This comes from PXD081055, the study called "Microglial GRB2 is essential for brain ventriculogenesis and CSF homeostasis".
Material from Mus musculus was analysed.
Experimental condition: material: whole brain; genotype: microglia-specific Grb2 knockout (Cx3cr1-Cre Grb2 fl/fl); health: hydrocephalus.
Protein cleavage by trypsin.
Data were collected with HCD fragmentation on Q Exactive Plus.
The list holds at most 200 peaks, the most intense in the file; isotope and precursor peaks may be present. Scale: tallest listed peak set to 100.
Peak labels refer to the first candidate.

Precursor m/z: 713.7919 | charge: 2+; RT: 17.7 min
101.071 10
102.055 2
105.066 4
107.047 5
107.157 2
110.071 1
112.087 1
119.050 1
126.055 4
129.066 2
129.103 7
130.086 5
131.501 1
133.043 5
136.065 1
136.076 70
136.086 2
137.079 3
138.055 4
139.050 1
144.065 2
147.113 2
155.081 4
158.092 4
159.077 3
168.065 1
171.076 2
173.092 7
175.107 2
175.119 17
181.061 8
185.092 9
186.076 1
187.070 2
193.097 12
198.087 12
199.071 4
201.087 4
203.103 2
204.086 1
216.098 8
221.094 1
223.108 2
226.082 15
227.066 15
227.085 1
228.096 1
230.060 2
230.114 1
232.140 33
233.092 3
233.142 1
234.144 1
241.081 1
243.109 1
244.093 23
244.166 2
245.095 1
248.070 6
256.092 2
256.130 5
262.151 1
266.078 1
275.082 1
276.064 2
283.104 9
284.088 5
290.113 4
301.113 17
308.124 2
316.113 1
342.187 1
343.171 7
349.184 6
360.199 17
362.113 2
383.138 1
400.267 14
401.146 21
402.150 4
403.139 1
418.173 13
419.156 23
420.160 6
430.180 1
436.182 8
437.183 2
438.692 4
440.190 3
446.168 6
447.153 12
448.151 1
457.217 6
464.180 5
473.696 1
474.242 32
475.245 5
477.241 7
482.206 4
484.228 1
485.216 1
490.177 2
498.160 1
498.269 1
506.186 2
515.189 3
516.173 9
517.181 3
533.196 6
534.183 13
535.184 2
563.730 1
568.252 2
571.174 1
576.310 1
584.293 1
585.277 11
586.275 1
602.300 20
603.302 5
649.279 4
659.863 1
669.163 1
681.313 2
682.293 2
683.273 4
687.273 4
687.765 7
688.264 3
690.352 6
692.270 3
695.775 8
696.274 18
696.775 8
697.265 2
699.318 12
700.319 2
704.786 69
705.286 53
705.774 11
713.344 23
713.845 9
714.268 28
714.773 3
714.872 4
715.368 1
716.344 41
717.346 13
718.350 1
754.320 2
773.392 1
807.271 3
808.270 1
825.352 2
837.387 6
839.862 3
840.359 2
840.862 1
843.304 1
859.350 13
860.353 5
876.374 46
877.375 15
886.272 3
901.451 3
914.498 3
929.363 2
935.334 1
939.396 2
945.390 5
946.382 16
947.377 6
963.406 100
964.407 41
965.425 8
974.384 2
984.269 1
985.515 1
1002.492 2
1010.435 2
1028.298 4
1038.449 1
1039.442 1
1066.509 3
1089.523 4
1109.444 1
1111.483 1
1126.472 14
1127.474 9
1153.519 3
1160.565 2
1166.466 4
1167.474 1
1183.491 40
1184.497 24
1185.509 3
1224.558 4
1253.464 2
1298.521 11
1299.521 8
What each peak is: {"101.071": "a1", "112.087": "R-NH3 immonium", "133.043": "C(cam) immonium", "136.076": "Y immonium", "137.079": "Y immonium isotope", "158.092": "y1-NH3", "175.119": "y1", "193.097": "int GY-CO", "216.098": "a2", "221.094": "int GY", "226.082": "b2-H2O", "227.066": "b2-NH3", "227.085": "b2-H2O isotope", "230.060": "int SC(cam)-H2O", "232.140": "y2", "233.142": "y2 isotope", "243.109": "int NQ", "244.093": "b2", "245.095": "b2 isotope", "248.070": "int SC(cam)", "275.082": "int C(cam)N", "283.104": "b3-H2O", "284.088": "b3-NH3", "290.113": "int GYS-H2O", "301.113": "b3", "308.124": "int GYS", "342.187": "y3-H2O", "343.171": "y3-NH3", "360.199": "y3", "362.113": "int SC(cam)N", "403.139": "int C(cam)NQ", "430.180": "y7-NH3^2+", "436.182": "a4", "437.183": "a4 isotope", "438.692": "y7^2+", "446.168": "b4-H2O", "447.153": "b4-NH3", "457.217": "y4-NH3", "464.180": "b4", "473.696": "y8-NH3^2+", "474.242": "y4", "475.245": "y4 isotope", "482.206": "y8^2+", "517.181": "int C(cam)NQN", "533.196": "b5-H2O", "534.183": "b5-NH3", "535.184": "b5-NH3 isotope", "585.277": "y5-NH3", "602.300": "y5", "603.302": "y5 isotope", "699.318": "y6-NH3", "700.319": "y6-NH3 isotope", "704.786": "prec-H2O^2+", "705.286": "prec-H2O^2+ isotope", "716.344": "y6", "717.346": "y6 isotope", "718.350": "y6 2nd isotope", "807.271": "b7-H2O", "808.270": "b7-H2O isotope", "859.350": "y7-NH3", "860.353": "y7-NH3 isotope", "876.374": "y7", "877.375": "y7 isotope", "935.334": "b8-H2O", "945.390": "y8-H2O", "946.382": "y8-NH3", "963.406": "y8", "964.407": "y8 isotope", "1109.444": "y9-NH3", "1126.472": "y9", "1127.474": "y9 isotope", "1166.466": "y10-NH3", "1167.474": "y10-NH3 isotope", "1183.491": "y10", "1184.497": "y10 isotope", "1185.509": "y10 2nd isotope", "1298.521": "y11", "1299.521": "y11 isotope"}
ID: QDGYSC(cam)NQNQGR [firm]
Calculated mass: 1425.5691 Da
Error: +0.1 ppm
Explained intensity: 67%
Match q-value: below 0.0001
Taxon: Mus musculus
Precursor neutral mass: 1425.569 Da
Residues whose order the peaks leave open: none